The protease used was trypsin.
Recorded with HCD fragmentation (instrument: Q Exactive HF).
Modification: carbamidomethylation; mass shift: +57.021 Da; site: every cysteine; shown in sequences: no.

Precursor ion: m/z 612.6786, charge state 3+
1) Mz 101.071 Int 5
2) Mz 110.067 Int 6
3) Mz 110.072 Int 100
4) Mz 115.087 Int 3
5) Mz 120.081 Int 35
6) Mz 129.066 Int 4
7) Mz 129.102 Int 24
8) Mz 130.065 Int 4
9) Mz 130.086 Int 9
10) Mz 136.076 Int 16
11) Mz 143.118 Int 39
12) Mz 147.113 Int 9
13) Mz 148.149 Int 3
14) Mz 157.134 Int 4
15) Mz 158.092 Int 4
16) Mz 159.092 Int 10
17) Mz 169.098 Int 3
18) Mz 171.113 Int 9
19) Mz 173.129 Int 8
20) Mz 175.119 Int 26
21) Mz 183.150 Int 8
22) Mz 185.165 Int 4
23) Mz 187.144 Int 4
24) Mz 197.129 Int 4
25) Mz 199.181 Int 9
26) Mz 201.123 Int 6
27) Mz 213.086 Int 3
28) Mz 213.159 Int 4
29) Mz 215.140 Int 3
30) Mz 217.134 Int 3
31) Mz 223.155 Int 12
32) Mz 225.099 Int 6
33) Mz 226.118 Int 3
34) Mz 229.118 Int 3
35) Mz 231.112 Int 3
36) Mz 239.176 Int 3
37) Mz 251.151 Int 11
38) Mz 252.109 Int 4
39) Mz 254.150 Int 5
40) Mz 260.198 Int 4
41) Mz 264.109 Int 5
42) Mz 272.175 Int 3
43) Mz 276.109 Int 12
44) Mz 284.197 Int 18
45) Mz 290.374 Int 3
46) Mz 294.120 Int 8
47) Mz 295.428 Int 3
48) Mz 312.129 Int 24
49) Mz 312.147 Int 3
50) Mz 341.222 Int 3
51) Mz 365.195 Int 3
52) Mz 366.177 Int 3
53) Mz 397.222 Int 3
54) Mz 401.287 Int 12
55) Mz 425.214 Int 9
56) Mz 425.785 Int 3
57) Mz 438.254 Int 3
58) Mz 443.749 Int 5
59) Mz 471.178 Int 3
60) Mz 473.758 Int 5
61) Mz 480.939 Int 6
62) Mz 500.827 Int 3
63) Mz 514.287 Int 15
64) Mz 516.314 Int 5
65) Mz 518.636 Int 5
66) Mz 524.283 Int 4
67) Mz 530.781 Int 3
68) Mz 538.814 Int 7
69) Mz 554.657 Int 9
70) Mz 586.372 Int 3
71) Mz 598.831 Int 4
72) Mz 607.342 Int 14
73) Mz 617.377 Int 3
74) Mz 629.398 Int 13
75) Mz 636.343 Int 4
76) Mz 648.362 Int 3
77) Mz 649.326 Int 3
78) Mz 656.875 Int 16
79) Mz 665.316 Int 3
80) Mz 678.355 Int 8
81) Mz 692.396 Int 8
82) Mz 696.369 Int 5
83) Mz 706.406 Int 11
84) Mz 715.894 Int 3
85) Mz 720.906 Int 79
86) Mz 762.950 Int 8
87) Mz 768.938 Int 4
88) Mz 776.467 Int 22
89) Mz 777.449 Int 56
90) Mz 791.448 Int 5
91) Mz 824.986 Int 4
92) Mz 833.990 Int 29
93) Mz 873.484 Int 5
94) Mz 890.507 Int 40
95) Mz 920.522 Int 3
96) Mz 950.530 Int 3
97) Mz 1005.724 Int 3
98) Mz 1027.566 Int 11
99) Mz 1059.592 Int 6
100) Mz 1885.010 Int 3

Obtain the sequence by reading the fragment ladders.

The 3+ precursor at m/z 612.6786 corresponds to a neutral mass of 1835.014 Da.

Take water plus a proton (19.018) as the start and read the y series from the C-terminus:
y1 175.119: +156.101 = R
y3 401.287: +226.168 = maybe L/I + L/I
y4 516.314: +115.027 = D
y5 629.398: +113.084 = L/I
y6 776.467: +147.069 = F
y7 890.507: +114.040 = N
y8 1027.566: +137.059 = H
Going from the last y ion to the whole peptide (MH+): 808.46 = an open gap

b ions, from the N-terminus, starting at a proton (1.007):
b? 312.129: +311.122 = an open gap
b? 425.214: +113.085 = L/I
b? 524.283: +99.069 = V
b? 696.369: +172.086 = possibly A + T

Given the precursor mass, the b ion at 696.369 and the y ion at 1027.566 break bonds that are 113.09 apart: L/I

Result: [311.122 Da]LV[172.086 Da]LHNFLD[226.168 Da]R, incomplete where a mass is shown. Any L could be I.

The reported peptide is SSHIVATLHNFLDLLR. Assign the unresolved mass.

311.122 Da is SSH, whose residues add up to 311.123.
172.086 Da is AT, whose residues add up to 172.085.
226.168 Da is LL, whose residues add up to 226.168.
Calculated mass 1835.005 Da; observed 1835.014 Da.

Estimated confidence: 99%
Peak labels:
| m/z | ion |
|---|---|
| 110.072 | immonium H |
| 120.081 | immonium F |
| 143.118 | internal-VA-CO |
| 158.092 | y(1)-NH3+ |
| 171.113 | internal-VA |
| 175.119 | y(1)+ |
| 185.165 | internal-IV-CO |
| 187.144 | internal-TL-CO |
| 197.129 | internal-TL-H2O |
| 201.123 | internal-LD-CO |
| 213.159 | internal-IV |
| 215.140 | internal-TL |
| 223.155 | internal-HI-CO |
| 225.099 | internal-SH |
| 229.118 | internal-LD |
| 251.151 | internal-HI |
| 252.109 | internal-HN |
| 284.197 | internal-IVA |
| 294.120 | b(3)-H2O+ |
| 312.129 | b(3)+ |
| 365.195 | internal-LHN |
| 397.222 | a(4)+ |
| 401.287 | y(3)+ |
| 425.214 | b(4)+ |
| 473.758 | b(9)++ |
| 514.287 | y(8)++ |
| 516.314 | y(4)+ |
| 524.283 | b(5)+ |
| 530.781 | b(10)++ |
| 554.657 | y(14)+++ |
| 629.398 | y(5)+ |
| 648.362 | y(11)-NH3++ |
| 656.875 | y(11)++ |
| 678.355 | b(7)-H2O+ |
| 696.369 | b(7)+ |
| 706.406 | y(12)++ |
| 762.950 | y(13)++ |
| 776.467 | y(6)+ |
| 791.448 | b(8)-H2O+ |
| 873.484 | y(7)-NH3+ |
| 890.507 | y(7)+ |
| 1027.566 | y(8)+ |